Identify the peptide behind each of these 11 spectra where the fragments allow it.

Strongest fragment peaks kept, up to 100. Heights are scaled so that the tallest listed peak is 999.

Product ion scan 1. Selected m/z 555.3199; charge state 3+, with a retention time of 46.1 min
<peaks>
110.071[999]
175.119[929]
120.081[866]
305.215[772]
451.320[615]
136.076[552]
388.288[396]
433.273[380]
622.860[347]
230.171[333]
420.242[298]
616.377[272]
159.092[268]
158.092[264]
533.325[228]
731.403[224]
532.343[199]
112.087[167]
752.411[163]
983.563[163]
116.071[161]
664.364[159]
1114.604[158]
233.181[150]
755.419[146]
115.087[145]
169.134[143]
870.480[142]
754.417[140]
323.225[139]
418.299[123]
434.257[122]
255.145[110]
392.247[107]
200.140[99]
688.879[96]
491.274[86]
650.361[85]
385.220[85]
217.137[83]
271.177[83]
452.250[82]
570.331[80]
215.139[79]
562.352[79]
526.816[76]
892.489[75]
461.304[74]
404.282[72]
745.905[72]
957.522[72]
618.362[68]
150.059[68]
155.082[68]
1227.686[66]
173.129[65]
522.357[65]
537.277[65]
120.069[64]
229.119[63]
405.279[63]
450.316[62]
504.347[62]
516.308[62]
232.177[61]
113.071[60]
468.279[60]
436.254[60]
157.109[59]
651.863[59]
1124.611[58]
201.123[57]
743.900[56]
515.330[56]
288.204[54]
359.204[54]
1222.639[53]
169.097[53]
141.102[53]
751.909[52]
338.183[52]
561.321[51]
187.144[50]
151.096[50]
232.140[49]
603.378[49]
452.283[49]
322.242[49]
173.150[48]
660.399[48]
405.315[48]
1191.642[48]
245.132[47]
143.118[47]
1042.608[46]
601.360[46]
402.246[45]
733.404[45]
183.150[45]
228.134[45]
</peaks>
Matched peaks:
175.12	y1
288.20	y2
402.25	y3
515.33	y4
616.38	y5
731.40	y6
622.86	y10++
420.24	b1
533.33	b2
664.36	b3
688.88	b9++
157.11	y1-H2O
158.09	y1-NH3
271.18	y2-NH3
385.22	y3-NH3
870.48	y7-NH3
983.56	y8-NH3
1114.60	y9-NH3
1227.69	y10-NH3
392.25	a1
112.09	immonium R-NH3
305.22	tag ion
Ranking:
#1 [TMTpro]-DLMLRDTLNIR (99%)
PTMs: a TMTpro tag on the N-terminus
Mass error: -2.0 ppm
Source protein: Protein polybromo-1 (PBRM1, Q86U86)
Order not shown by the fragments: L4-R5

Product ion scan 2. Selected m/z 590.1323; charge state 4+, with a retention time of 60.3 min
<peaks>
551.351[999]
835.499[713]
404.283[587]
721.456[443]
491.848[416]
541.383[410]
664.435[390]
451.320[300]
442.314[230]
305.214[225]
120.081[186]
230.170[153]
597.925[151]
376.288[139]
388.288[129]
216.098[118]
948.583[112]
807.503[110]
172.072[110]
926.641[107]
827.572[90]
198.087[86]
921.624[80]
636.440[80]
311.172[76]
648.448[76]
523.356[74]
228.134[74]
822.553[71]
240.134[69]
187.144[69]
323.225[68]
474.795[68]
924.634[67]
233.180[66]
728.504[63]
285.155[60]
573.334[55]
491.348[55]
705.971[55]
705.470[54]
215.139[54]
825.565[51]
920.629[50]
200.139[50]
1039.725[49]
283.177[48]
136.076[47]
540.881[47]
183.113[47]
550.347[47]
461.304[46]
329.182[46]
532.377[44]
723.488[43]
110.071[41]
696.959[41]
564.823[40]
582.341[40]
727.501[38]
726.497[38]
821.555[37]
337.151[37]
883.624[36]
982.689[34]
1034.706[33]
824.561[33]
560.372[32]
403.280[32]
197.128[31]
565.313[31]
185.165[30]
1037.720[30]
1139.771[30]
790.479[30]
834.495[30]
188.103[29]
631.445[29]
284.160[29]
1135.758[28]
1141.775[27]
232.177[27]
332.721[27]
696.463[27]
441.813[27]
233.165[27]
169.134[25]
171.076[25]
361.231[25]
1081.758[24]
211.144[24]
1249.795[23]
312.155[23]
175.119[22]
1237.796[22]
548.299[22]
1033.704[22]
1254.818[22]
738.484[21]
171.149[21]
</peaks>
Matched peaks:
451.32	y1
883.62	y2
442.31	y2++
982.69	y3
491.85	y3++
1081.76	y4
541.38	y4++
597.93	y5++
648.45	y6++
705.47	y7++
404.28	b1
551.35	b2
664.44	b3
721.46	b4
835.50	b5
948.58	b6
696.46	y7-H2O++
696.96	y7-NH3++
376.29	a1
523.36	a2
636.44	a3
807.50	a5
172.07	internal GN
187.14	internal TL-CO
188.10	internal NT-CO
197.13	internal TL-H2O
198.09	internal NT-H2O
200.14	internal NL-CO
215.14	internal TL
216.10	internal NT
228.13	internal NL
285.16	internal IGN
311.17	internal LNT-H2O
329.18	internal LNT
532.38	internal VK[TMTpro]
631.45	internal VVK[TMTpro]
120.08	immonium F
305.21	tag ion
705.97	y7++ iso1
Ranking:
#1 [TMTpro]-VFIGNLNTLVVK[TMTpro]K[TMTpro] (99%)
PTMs: a TMTpro tag on the N-terminus, a TMTpro tag on K12 and a TMTpro tag on K13
Mass error: -1.1 ppm
Order not shown by the fragments: none

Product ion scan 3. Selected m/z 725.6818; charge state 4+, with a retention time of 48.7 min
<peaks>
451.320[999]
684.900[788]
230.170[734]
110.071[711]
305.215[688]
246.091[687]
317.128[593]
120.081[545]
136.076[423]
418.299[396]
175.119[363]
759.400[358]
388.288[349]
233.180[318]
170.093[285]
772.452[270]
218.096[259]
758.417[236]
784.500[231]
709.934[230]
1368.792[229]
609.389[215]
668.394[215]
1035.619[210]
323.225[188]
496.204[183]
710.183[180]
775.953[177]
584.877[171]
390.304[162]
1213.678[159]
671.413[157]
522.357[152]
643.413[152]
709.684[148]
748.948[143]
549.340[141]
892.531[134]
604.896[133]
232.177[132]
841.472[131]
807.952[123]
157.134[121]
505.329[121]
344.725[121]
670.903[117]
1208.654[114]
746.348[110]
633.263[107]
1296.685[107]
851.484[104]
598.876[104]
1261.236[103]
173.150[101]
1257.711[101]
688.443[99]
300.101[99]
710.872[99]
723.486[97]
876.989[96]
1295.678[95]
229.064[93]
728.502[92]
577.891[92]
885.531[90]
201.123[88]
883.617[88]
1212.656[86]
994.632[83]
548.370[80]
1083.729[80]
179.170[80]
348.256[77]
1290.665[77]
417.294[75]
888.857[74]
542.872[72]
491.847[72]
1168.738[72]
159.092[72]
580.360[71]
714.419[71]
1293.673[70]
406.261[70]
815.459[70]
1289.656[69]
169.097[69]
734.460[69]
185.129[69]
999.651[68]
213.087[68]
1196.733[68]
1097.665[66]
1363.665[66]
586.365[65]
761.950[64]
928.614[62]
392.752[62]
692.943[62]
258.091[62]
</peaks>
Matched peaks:
451.32	y1
883.62	y2
491.85	y3++
1083.73	y4
577.89	y5++
643.41	y6++
692.94	y7++
418.30	b1
688.44	b3
344.73	b3++
549.34	b8++
598.88	b9++
1368.79	b11
684.90	b11++
758.42	b12++
807.95	b13++
815.46	y9-NH3++
671.41	b3-NH3
784.50	b4-NH3
392.75	b4-NH3++
390.30	a1
709.68	precursor-CH4SO++++
305.22	tag ion
709.93	precursor-CH4SO++++ iso1
710.18	precursor-CH4SO++++ iso2
Ranking:
#1 [TMTpro]-LNRLPAAGVGDM[Oxidation]VMATVK[TMTpro]K[TMTpro] (99%)
PTMs: a TMTpro tag on the N-terminus, oxidation on M12, a TMTpro tag on K18 and a TMTpro tag on K19
Mass error: +0.4 ppm
Source protein: Large ribosomal subunit protein uL14 (RPL23, P62829)
Order not shown by the fragments: N2-R3, L4-G8, G10-D11

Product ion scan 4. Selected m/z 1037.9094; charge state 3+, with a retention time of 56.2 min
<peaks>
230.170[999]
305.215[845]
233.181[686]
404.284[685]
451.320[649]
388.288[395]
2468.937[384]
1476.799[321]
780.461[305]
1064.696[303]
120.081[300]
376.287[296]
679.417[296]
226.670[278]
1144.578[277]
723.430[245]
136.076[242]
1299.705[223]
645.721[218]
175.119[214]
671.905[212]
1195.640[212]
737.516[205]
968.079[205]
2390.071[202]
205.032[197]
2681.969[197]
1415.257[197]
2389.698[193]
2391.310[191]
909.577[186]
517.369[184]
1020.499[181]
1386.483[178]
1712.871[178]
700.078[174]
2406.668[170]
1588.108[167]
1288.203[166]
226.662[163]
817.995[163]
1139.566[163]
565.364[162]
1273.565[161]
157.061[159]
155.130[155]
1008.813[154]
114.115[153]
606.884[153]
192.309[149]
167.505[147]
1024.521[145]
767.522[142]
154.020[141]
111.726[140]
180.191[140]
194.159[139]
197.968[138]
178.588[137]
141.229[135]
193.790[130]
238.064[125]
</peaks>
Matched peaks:
451.32	y1
565.36	y3
723.43	y5
1299.71	y10
1024.52	y17++
404.28	b1
517.37	b2
1064.70	b4
671.91	b6++
376.29	a1
120.08	immonium F
305.22	tag ion
Ranking:
#1 [TMTpro]-VIK[TMTpro]DFMIQGGDFTRGDGTGGK[TMTpro] (90%)
PTMs: a TMTpro tag on the N-terminus, a TMTpro tag on K3 and a TMTpro tag on K21
Mass error: +1.9 ppm
Source protein: Peptidyl-prolyl cis-trans isomerase B (PPIB, P23284)
Order not shown by the fragments: K3-D4, F5-M6, I7-D11, F12-D16, G17-T18

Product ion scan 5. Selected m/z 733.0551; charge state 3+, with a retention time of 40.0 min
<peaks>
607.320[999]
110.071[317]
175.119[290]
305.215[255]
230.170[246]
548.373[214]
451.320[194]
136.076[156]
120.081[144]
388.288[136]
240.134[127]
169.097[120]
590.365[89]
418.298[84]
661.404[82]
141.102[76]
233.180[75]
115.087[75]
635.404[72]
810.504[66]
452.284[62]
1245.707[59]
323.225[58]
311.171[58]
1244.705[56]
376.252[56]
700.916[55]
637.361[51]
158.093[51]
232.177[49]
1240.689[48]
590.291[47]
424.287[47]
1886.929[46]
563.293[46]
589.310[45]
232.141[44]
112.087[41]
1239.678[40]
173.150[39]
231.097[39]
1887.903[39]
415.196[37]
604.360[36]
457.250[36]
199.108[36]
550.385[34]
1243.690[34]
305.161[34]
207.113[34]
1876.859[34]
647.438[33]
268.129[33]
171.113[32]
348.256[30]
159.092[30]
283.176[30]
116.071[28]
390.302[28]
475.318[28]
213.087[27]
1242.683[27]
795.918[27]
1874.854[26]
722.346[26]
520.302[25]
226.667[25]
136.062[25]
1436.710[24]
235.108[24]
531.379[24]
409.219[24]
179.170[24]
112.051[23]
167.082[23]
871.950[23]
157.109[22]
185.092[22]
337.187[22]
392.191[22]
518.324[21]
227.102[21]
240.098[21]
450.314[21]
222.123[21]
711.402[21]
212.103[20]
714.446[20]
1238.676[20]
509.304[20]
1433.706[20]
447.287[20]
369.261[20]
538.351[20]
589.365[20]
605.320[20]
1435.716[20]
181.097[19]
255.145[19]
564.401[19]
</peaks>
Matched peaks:
175.12	y1
409.22	y3
607.32	y5
722.35	y6
452.28	b1
509.30	b2
637.36	b3
795.92	b8++
157.11	y1-H2O
158.09	y1-NH3
305.16	y2-NH3
392.19	y3-NH3
589.31	y5-H2O
590.29	y5-NH3
424.29	a1
112.09	immonium R-NH3
120.08	immonium F
136.08	immonium Y
305.22	tag ion
Ranking:
#1 [TMTpro]-FGQYNK[TMTpro]EDPTSFR (99%)
PTMs: a TMTpro tag on the N-terminus and a TMTpro tag on K6
Mass error: -1.2 ppm
Source protein: Protein transport protein Sec23B (SEC23B, Q15437)
Order not shown by the fragments: Y4-E7, P9-T10, S11-F12

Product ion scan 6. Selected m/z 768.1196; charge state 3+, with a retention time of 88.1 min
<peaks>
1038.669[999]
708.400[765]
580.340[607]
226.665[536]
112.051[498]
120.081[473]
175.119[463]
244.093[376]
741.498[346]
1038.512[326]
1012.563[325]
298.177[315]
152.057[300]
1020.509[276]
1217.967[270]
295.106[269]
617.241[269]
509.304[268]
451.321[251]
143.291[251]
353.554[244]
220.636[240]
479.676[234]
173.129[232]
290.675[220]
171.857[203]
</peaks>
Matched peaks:
175.12	y1
741.50	y6
1038.67	y9
509.30	b2
580.34	b3
708.40	b4
1038.51	b7
1020.51	b7-H2O
244.09	internal NE
298.18	internal LPS
120.08	immonium F
Ranking:
#1 [TMTpro]-FGAQNESLLPSILVLLQR (90%)
PTMs: a TMTpro tag on the N-terminus
Mass error: -0.5 ppm
Source protein: Coatomer subunit gamma-2 (COPG2, Q9UBF2)
Order not shown by the fragments: F1-G2, N5-S7, P10-I12, L13-Q17

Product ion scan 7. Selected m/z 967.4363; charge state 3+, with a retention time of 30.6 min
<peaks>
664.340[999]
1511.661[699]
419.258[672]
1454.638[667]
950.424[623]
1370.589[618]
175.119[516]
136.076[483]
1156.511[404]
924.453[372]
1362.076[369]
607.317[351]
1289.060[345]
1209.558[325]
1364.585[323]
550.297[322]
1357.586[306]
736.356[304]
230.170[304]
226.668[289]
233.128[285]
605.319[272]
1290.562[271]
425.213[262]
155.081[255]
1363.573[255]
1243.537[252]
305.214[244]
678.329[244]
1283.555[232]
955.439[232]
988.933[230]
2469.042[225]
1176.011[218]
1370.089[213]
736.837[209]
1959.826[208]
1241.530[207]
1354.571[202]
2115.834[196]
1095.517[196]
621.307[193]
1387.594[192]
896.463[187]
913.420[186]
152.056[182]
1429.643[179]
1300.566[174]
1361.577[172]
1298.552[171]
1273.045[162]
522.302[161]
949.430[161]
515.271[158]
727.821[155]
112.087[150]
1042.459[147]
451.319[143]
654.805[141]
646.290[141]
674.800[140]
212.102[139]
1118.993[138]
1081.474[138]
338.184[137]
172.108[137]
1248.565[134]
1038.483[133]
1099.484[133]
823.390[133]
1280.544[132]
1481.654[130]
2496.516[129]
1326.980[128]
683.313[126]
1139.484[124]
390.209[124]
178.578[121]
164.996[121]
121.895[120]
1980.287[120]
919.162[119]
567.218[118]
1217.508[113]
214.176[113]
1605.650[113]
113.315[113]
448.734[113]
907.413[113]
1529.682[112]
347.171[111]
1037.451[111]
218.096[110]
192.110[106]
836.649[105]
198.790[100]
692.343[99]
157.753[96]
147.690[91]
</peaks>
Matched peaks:
338.18	y2
425.21	y3
988.93	y22++
1118.99	y24++
1176.01	y26++
1241.53	y27++
419.26	b1
550.30	b2
607.32	b3
664.34	b4
924.45	b6
1095.52	b9
1209.56	b10
1429.64	b12
621.31	y5-NH3
678.33	y6-NH3
955.44	y9-NH3
1042.46	y10-NH3
1099.48	y11-NH3
1156.51	y12-NH3
1243.54	y13-NH3
1300.57	y14-NH3
1357.59	y15-NH3
1454.64	y16-NH3
727.82	y16-NH3++
1511.66	y17-NH3
1959.83	y22-NH3
522.30	a2
896.46	a6
155.08	internal GP
212.10	internal GGP
112.09	immonium R-NH3
136.08	immonium Y
305.21	tag ion
Ranking:
#1 [TMTpro]-NMGGPYGGGNYGPGGSGGSGGYGGRSRY (90%)
PTMs: a TMTpro tag on the N-terminus
Mass error: -5.0 ppm
Source protein: Heterogeneous nuclear ribonucleoproteins A2/B1 (HNRNPA2B1, P22626)
Order not shown by the fragments: P5-Y6, Y11-G12, P13-R25, R27-Y28

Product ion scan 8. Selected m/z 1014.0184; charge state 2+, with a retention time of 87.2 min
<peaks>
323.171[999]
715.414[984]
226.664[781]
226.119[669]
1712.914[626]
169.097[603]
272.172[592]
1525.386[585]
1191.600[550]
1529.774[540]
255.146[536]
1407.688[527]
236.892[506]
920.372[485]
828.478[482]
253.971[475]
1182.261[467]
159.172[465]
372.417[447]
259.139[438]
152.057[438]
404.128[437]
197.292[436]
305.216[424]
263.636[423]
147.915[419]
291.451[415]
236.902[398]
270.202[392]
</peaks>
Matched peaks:
272.17	y2
715.41	y7
1191.60	y11
1407.69	y13
255.15	y2-NH3
226.12	internal APG
323.17	internal APGP
Ranking:
#1 [Acetyl]-AAPGPALCLFDVDGTLTAPR (60%)

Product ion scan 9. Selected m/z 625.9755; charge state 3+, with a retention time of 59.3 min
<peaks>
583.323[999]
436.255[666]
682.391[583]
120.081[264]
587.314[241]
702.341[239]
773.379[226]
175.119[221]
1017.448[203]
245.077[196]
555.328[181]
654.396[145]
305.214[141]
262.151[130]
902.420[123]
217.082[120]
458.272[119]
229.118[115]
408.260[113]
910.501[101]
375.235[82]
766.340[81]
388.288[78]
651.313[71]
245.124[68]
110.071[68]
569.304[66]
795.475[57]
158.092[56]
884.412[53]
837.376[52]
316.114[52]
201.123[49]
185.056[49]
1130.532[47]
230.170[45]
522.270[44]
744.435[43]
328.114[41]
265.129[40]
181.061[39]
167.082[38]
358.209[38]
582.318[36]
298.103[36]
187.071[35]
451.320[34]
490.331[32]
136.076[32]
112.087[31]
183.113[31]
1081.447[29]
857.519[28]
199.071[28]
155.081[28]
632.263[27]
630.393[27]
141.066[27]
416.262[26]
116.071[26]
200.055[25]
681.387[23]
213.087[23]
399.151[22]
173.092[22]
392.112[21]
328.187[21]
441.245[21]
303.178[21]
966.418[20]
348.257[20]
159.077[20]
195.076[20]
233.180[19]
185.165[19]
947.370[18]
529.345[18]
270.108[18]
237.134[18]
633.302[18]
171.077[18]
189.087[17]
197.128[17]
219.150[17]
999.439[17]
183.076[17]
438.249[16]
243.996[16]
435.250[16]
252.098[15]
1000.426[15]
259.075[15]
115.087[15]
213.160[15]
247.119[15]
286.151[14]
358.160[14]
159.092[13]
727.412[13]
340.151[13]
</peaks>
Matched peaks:
175.12	y1
262.15	y2
375.24	y3
522.27	y4
651.31	y5
766.34	y6
837.38	y7
966.42	y8
1081.45	y9
436.26	b1
583.32	b2
682.39	b3
795.48	b4
910.50	b5
158.09	y1-NH3
245.12	y2-NH3
358.21	y3-NH3
458.27	y4-CH4SO
587.31	y5-CH4SO
633.30	y5-H2O
702.34	y6-CH4SO
773.38	y7-CH4SO
902.42	y8-CH4SO
1017.45	y9-CH4SO
1130.53	y10-CH4SO
408.26	a1
555.33	a2
654.40	a3
159.08	internal AD-CO
183.11	internal LS-H2O
185.17	internal VL-CO
187.07	internal AD
201.12	internal LS
213.16	internal VL
217.08	internal DE-CO
229.12	internal LD
245.08	internal DE
298.10	internal DEA-H2O
316.11	internal DEA
328.19	internal VLD
340.15	internal LDE-H2O
358.16	internal LDE
392.11	internal DEM[Oxidation]
112.09	immonium R-NH3
120.08	immonium F
305.21	tag ion
Ranking:
#1 [TMTpro]-MFVLDEADEM[Oxidation]LSR (99%)
PTMs: a TMTpro tag on the N-terminus and oxidation on M10
Mass error: -1.7 ppm
Order not shown by the fragments: none

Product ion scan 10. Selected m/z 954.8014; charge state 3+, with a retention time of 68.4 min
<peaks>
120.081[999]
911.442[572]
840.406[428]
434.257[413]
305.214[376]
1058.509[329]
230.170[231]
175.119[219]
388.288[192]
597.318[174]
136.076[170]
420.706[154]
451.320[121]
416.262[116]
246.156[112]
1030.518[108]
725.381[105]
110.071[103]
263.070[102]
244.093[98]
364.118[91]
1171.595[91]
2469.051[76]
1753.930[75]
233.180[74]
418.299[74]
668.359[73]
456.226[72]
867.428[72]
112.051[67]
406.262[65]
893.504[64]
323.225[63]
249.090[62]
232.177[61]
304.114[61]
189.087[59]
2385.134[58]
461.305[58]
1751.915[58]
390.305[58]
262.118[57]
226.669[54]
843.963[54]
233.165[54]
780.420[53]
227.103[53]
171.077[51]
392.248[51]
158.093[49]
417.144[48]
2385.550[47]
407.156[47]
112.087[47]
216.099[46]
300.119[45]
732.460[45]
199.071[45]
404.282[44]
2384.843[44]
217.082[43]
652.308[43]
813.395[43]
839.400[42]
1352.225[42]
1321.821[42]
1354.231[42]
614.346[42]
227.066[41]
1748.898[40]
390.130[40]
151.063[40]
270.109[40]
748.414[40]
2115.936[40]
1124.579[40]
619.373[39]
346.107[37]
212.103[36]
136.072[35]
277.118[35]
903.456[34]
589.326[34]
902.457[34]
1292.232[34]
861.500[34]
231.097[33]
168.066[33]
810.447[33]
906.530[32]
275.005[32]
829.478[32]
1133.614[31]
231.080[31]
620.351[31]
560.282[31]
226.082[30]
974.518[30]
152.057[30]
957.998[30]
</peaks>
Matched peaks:
434.26	b1
597.32	b2
725.38	b3
840.41	b4
911.44	b5
1058.51	b6
1171.60	b7
189.09	y2-H2O
304.11	y3-H2O
1124.58	y8-CH4SO
406.26	a1
1030.52	a6
346.11	internal TM[Oxidation]D-H2O
364.12	internal TM[Oxidation]D
407.16	internal YQD
619.37	internal K[TMTpro]GE
732.46	internal ELK[TMTpro]G
120.08	immonium F
136.08	immonium Y
305.21	tag ion
Ranking:
#1 [TMTpro]-EYQDAFLFNELK[TMTpro]GETM[Oxidation]DTS (90%)
PTMs: a TMTpro tag on the N-terminus, a TMTpro tag on K12 and oxidation on M16
Mass error: -3.6 ppm
Source protein: RuvB-like 2 (RUVBL2, Q9Y230)
Order not shown by the fragments: F8-S19

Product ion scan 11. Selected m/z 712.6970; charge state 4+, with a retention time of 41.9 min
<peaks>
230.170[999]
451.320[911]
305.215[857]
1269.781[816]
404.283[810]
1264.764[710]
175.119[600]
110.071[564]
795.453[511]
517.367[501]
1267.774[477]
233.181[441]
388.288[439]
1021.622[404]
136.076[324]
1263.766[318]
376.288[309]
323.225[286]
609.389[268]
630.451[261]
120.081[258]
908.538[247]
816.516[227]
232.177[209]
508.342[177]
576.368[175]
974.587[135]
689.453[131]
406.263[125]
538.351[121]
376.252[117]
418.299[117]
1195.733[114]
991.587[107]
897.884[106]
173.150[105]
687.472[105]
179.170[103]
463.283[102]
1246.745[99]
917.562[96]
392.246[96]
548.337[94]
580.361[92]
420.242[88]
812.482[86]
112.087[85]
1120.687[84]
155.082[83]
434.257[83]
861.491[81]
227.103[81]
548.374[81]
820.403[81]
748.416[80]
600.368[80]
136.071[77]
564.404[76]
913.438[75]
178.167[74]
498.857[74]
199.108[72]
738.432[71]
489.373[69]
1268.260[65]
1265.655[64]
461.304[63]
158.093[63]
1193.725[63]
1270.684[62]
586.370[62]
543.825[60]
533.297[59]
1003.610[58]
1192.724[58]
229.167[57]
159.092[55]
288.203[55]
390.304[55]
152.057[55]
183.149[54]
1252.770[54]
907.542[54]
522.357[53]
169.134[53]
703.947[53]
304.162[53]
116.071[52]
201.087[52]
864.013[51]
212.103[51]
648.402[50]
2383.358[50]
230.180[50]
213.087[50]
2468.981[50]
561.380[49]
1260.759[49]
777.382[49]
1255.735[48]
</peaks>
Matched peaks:
451.32	y1
498.86	y3++
864.01	y11++
406.26	b1
463.28	b2
576.37	b3
689.45	b4
561.38	b5++
812.48	b11++
703.95	y7-H2O++
548.37	a3
305.22	tag ion
Ranking:
#1 [TMTpro]-TGLIK[TMTpro]GSGTAEVELK[TMTpro]K[TMTpro] (90%)
PTMs: a TMTpro tag on the N-terminus, a TMTpro tag on K5, a TMTpro tag on K15 and a TMTpro tag on K16
Mass error: +0.1 ppm
Source protein: Pyruvate kinase PKM (PKM, P14618)
Order not shown by the fragments: G6-E11, V12-E13, L14-K15

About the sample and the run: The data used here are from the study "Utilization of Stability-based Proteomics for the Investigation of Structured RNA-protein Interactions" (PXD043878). Material from Homo sapiens was analysed. Recorded for this sample: strain: LNCaP; material: nuclear lysate. Protease: trypsin. Instrument: Orbitrap Exploris 480; fragmentation: HCD.